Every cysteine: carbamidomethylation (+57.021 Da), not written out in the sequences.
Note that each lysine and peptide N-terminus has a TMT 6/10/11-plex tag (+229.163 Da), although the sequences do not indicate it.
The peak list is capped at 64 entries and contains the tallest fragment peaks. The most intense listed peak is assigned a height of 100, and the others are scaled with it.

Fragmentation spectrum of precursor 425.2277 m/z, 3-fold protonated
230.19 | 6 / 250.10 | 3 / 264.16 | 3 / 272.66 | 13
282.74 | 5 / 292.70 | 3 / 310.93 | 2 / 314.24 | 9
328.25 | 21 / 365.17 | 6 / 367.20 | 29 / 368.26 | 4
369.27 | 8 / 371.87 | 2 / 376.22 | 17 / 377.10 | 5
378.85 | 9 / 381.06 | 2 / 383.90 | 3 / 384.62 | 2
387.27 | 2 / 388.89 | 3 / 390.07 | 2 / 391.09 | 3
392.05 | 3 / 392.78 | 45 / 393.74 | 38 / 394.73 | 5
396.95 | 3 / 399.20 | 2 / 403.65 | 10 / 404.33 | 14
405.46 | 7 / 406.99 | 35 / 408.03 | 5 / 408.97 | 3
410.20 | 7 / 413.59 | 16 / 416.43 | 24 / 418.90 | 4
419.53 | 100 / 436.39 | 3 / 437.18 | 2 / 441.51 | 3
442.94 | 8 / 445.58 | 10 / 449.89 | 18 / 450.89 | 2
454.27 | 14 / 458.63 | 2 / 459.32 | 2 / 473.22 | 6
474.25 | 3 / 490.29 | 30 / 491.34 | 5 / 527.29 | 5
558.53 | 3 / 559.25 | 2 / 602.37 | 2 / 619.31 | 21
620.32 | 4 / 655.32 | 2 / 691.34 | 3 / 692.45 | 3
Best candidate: HCQEGGK
Estimated probability: 0.98
Mods: only the fixed ones | Formula: C47[13C]8H90N14[15N]2O16S | Calculated mass: 1272.6651 Da | Intensity explained: 50% | Bonds covered: 5 of 6 | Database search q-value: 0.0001 | Protein: Sorbitol dehydrogenase (Sord, A6HPS3) | Position in protein: 114-120 | Species: Rattus norvegicus | Observed mass: 1272.661 Da
Interpreted peaks:
376.22,y1
490.29,y3
619.31,y4
454.27,y6^2
367.20,b1
527.29,b2
655.32,b3
328.25,b3^2
392.78,b4^2
449.89,b6^2
419.53,prec-H2O^3
368.26,b1 iso1
377.10,y1 iso1
491.34,y3 iso1
620.32,y4 iso1

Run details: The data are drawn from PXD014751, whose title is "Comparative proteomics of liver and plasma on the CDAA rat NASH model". The sample was obtained from Rattus norvegicus. The sample: strain: Han Wistar (RjHan:WI); time: 12 weeks on diet; diet: CDAA and CSAA animals mixed in one TMT plex. Protein digestion was performed with trypsin. Instrument: Orbitrap Fusion Lumos; fragmentation: CID. The fragment scans are low resolution (about ±0.5 m/z).